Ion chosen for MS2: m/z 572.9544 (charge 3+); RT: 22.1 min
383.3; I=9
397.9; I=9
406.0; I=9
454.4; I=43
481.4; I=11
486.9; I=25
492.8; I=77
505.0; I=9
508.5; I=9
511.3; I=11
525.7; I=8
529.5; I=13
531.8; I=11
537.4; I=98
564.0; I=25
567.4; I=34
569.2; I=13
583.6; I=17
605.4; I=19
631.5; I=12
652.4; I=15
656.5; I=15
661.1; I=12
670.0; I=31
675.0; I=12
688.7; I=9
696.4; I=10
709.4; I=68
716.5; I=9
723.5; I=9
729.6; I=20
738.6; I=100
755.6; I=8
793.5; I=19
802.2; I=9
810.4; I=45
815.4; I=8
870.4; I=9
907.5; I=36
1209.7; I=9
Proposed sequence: IKHEGMNPTGSFKDR (firm)
Modified residues: none | Calculated monoisotopic mass: 1715.8413 Da | Error: +0.0 ppm | Explained intensity: 58% | Bond coverage: 6 of 14 | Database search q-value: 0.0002
Annotated peaks:
* 406.0 = y7++ or b7++
* 454.4 = y8++ or b8++
* 492.8 = y13+++
* 505.0 = b9++
* 511.3 = y9++
* 567.4 = p-H2O+++
* 605.4 = y11++
* 652.4 = y5
* 670.0 = y12++
* 696.4 = b6
* 709.4 = y6
* 729.6 = y13-H2O++
* 738.6 = y13++
* 810.4 = y7 or b7
* 907.5 = y8 or b8
* 1209.7 = y11

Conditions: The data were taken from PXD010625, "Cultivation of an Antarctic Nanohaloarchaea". The sample: run type: fraction series; organism: Candidatus Nanohaloarchaeum antarcticus with Halorubrum lacusprofundi (enrichment co-culture); material: cells (whole cell protein extract); extract: SDS-PAGE gel slice, in-gel trypsin digest; fraction: gel slice 52-95 kDa. Proteolysis was carried out with trypsin. For these measurements the instrument was Orbitrap Fusion Lumos. Fragments were measured at unit resolution, so match them within 0.5 m/z.